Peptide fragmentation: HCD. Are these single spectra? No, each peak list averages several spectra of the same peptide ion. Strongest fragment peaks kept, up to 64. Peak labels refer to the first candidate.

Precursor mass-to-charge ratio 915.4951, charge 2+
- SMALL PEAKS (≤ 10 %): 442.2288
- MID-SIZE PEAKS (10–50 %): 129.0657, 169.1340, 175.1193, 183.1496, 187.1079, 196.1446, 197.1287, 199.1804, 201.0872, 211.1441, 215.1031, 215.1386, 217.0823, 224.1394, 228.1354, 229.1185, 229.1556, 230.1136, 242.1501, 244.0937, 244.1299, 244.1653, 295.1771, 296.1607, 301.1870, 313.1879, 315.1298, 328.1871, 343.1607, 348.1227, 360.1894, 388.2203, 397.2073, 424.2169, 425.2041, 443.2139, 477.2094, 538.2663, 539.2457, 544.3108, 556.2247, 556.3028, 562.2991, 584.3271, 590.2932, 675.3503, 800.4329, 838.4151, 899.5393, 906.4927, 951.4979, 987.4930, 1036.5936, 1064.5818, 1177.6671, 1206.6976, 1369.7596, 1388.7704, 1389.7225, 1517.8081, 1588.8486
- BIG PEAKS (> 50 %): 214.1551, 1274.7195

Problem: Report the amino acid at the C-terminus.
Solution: Lysine (K).

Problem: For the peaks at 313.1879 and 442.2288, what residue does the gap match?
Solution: Taking the difference yields 129.0409, in agreement with glutamate (E), residue mass 129.0426.

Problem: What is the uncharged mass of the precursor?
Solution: First m/z − 1.00728, then × 2: 1828.976 Da.

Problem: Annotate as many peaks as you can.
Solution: 183.1496 -> int(PI-CO); 201.0872 -> int(AE); 211.1441 -> int(PI); 214.1551 -> a2; 224.1394 -> b2-H2O; 242.1501 -> b2; 244.0937 -> int(EN); 244.1653 -> y2; 295.1771 -> b3-H2O; 296.1607 -> b3-NH3; 313.1879 -> b3; 315.1298 -> int(AEN); 388.2203 -> y4; 424.2169 -> b4-H2O; 425.2041 -> b4-NH3; 442.2288 -> b4; 538.2663 -> b5-H2O; 539.2457 -> b5-NH3; 544.3108 -> y5; 675.3503 -> y6; 838.4151 -> y7; 906.4927 -> precursor-H2O++; 951.4979 -> y8; 1064.5818 -> y9; 1177.6671 -> y10; 1274.7195 -> y11; 1388.7704 -> y12; 1517.8081 -> y13; 1588.8486 -> y14

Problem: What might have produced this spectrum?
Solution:
#1 QIAENPILLYMK[+27.9949]GSPK 0.98

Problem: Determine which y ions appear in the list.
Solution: y2, y4, y5, y6, y7, y8, y9, y10, y11, y12, y13 and y14.

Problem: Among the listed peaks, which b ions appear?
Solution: b2, b3 and b4.

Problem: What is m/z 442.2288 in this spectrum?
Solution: m/z 442.2288 is assigned as b4, that is, the first 4 residues (QIAE), charge 1+.